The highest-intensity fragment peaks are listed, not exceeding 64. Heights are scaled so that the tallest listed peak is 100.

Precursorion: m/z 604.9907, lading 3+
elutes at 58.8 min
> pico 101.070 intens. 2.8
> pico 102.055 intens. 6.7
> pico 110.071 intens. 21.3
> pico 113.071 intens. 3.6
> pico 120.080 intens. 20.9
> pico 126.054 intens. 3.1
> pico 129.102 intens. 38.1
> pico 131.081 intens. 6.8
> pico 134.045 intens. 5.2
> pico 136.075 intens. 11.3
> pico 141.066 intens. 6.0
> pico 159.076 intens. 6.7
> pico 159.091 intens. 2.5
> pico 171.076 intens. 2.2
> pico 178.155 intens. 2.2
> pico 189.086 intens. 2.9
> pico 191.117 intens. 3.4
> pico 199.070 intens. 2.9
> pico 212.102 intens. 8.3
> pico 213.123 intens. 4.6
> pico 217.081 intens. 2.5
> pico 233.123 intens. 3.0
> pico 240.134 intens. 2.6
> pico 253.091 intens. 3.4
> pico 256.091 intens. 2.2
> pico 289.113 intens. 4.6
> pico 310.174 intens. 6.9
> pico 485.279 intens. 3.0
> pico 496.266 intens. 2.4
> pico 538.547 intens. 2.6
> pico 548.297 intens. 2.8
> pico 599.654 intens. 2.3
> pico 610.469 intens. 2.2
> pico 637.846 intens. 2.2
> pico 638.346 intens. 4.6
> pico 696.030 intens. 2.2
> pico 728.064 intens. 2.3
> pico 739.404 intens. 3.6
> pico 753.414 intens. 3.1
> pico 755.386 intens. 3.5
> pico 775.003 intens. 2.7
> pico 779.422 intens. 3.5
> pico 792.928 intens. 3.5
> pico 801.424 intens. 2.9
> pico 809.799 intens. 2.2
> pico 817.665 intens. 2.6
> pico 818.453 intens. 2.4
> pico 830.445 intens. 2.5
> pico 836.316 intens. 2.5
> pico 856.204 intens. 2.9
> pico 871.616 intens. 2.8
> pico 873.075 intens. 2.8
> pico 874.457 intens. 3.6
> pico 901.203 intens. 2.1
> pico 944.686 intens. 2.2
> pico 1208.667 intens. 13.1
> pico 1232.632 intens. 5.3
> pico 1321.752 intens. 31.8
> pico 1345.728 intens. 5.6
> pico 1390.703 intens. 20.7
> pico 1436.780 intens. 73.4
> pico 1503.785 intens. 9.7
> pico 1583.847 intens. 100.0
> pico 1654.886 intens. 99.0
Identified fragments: 213.123 -> y2 +PP, 310.174 -> y3 +P, 548.297 -> y10^2, 1208.667 -> y11 +L, 1321.752 -> y12 +I, 1436.780 -> y13 +D, 1583.847 -> y14 +F, 1654.886 -> y15 +A, 159.076 -> b2 +GT, 1390.703 -> b13, 1503.785 -> b14 +I, 141.066 -> b2-H2O, 212.102 -> b3-H2O, 131.081 -> a2, 189.086 -> internal-ES-CO, 199.070 -> internal-ES-H2O, 217.081 -> internal-ES, 102.055 -> imm(E), 120.080 -> imm(F)
Candidates, best first:
  GTAFDILRGESSRIPPP (99%)
Mods: none
Molecular formula: C80H129N23O25
Theoretical neutral mass: 1811.9530 Da
Bond coverage: 9 of 16
Source protein: Serglycin (SRGN, A0AAF6DMB7)
Species: Bos taurus
Precursor neutral mass: 1811.950 Da

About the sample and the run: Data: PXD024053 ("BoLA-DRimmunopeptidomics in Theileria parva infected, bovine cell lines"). The sample under study is from Bos taurus. Note that the peptides were measured with no protease digestion.